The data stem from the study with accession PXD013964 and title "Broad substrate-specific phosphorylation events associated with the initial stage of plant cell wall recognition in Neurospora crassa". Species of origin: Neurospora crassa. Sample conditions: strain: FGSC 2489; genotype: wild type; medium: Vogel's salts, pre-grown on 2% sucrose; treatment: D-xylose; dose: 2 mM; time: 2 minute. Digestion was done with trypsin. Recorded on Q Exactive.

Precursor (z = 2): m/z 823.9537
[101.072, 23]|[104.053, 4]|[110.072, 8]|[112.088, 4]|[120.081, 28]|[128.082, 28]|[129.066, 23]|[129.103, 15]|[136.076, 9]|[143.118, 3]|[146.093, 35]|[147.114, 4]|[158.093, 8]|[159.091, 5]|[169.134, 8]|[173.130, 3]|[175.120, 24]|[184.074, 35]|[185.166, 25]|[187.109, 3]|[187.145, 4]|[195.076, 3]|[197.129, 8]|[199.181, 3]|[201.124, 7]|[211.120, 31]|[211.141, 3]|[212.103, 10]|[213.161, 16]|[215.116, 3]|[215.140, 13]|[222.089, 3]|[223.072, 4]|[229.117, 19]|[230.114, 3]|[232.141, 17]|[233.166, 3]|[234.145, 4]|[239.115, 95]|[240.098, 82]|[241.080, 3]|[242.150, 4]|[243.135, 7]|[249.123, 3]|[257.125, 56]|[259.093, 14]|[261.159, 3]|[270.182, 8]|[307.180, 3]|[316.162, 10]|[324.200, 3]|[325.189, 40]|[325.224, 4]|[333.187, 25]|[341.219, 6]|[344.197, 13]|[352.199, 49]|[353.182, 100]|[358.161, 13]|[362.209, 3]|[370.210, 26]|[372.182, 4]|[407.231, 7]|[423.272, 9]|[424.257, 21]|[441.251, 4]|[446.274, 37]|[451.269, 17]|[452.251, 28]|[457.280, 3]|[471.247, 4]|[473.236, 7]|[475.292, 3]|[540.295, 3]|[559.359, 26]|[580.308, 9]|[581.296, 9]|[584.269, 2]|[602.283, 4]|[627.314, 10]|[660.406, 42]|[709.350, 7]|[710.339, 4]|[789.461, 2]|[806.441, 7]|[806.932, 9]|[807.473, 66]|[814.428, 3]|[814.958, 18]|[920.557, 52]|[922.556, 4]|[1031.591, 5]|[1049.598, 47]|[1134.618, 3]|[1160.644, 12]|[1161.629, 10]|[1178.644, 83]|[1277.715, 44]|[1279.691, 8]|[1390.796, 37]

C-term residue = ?
Arginine, i.e. R.

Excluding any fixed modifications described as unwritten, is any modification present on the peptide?
None.

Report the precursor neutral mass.
It is 1645.893 Da, since (m/z − 1.00728) × 2 gives that value.

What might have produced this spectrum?
  QQLVEELFTIITGR: probable, 90%

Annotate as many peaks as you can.
353.18 b3-NH3 | 239.12 b2-H2O | 1178.64 y10 | 240.10 b2-NH3 | 807.47 y7 | 257.13 b2 | 920.56 y8 | 352.20 b3-H2O | 1049.60 y9 | 1277.72 y11 | 660.41 y6 | 1390.80 y12 | 446.27 y4 | 452.25 b4-NH3 | 120.08 immonium F | 370.21 b3 | 559.36 y5 | 333.19 y3 | 185.17 internal LV-CO | 175.12 y1 | 101.07 a1 | 229.12 internal VE | 814.96 precursor-H2O++ | 232.14 y2 | 451.27 b4-H2O | 213.16 internal LV | 259.09 internal EE | 358.16 internal VEE | 215.14 internal TI | 344.20 internal LFT-H2O | 1160.64 y10-H2O | 316.16 y3-NH3 | 1161.63 y10-NH3 | 580.31 b5-H2O | 581.30 b5-NH3 | 158.09 y1-NH3 | 197.13 internal TI-H2O | 201.12 internal VE-CO | 709.35 b6-H2O | 243.14 internal EL | 341.22 internal QLV | 1031.59 y9-H2O | 187.15 internal TI-CO | 242.15 internal QL | 710.34 b6-NH3 | 112.09 immonium R-NH3 | 471.25 internal LVEE | 362.21 internal LFT | 215.12 y2-NH3 | 475.29 internal LFTI | 261.16 internal LF | 233.17 internal LF-CO | 249.12 internal FT | 789.46 y7-H2O

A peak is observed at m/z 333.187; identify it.
m/z 333.187 corresponds to y3, i.e. the last 3 residues (TGR), charge 1+.

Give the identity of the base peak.
m/z 353.182: b3-NH3, the first 3 residues (QQL), charge 1+ after loss of ammonia.

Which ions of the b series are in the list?
b2 and b3.